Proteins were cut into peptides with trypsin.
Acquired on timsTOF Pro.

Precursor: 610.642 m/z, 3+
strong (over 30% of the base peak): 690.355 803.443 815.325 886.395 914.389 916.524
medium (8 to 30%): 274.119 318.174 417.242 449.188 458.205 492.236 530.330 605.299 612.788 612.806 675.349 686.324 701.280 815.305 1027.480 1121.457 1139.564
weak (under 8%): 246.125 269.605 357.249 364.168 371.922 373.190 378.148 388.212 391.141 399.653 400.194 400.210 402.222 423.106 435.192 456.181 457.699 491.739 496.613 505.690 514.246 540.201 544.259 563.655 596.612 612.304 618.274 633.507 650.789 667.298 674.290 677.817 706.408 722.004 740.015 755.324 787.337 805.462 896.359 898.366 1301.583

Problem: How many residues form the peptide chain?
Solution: 16 amino acid residues.

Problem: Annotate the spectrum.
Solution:
318.174: y3 +GNK
417.242: y4 +V
530.330: y5 +I
690.355: y6 +C[+57.0215]
803.443: y7 +L
402.222: y7²⁺
916.524: y8 +I
400.194: b3 +NER
701.280: b6 +GDE
815.325: b7 +N
914.389: b8 +V
457.699: b8²⁺
1027.480: b9 +I
514.246: b9²⁺
650.789: b11²⁺ +LC[+57.0215]
400.210: y4-NH3
399.653: b7-NH3²⁺
449.188: b8-NH3²⁺
886.395: a8
246.125: int LC[+57.0215]-CO
274.119: int LC[+57.0215]
373.190: int C[+57.0215]IV

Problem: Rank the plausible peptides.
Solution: NERGDENVILC[+57.0215]IVGNK (secure)

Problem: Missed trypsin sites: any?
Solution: 1, namely after R3.

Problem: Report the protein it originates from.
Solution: GTP-binding protein YPT6 (YPT6, Q99260), residues 110 to 125.

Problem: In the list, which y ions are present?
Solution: y3, y4, y5, y6, y7 and y8.